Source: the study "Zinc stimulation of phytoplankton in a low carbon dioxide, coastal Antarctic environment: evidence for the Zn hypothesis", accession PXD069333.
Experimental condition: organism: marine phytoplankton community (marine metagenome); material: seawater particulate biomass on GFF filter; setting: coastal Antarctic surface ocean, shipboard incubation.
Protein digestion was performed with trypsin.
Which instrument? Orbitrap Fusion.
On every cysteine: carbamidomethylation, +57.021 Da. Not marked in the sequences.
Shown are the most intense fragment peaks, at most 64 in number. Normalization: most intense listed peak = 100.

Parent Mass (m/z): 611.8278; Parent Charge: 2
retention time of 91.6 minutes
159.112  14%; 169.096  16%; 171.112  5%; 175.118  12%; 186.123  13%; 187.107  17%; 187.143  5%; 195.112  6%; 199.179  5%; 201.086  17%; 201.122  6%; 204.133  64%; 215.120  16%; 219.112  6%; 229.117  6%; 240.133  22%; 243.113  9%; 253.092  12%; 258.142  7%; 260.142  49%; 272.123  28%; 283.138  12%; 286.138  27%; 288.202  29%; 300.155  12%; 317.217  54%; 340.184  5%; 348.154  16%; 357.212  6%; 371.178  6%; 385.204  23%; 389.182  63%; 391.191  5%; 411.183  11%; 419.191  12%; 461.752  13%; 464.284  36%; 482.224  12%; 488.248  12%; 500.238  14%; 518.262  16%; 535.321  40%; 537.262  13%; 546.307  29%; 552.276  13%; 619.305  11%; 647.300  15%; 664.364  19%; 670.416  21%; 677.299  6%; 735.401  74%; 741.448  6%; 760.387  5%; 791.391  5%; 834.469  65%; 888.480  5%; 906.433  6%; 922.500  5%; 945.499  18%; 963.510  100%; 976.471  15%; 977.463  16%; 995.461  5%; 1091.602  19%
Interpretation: MKEVAEAFLGK
Posterior probability: 0.99
Mods: none; Precursor error: -1.4 ppm; Intensity explained: 67%; Backbone bonds with an ion: 9 of 10
Explained peaks: 171.112 (int(VA)) | 186.123 (y2-H2O) | 187.107 (y2-NH3) | 201.086 (int(AE)) | 201.122 (int(EV-CO)) | 204.133 (y2) | 219.112 (int(AF)) | 229.117 (int(EV)) | 240.133 (int(KE-H2O)) | 243.113 (b2-NH3) | 258.142 (int(KE)) | 260.142 (b2) | 272.123 (int(AEA)) | 300.155 (int(EVA)) | 317.217 (y3) | 348.154 (int(EAF)) | 357.212 (int(KEV)) | 389.182 (b3) | 419.191 (int(AEAF)) | 464.284 (y4) | 488.248 (b4) | 535.321 (y5) | 546.307 (y10^2) | 664.364 (y6) | 735.401 (y7) | 834.469 (y8) | 906.433 (b8) | 945.499 (y9-H2O) | 963.510 (y9) | 1091.602 (y10)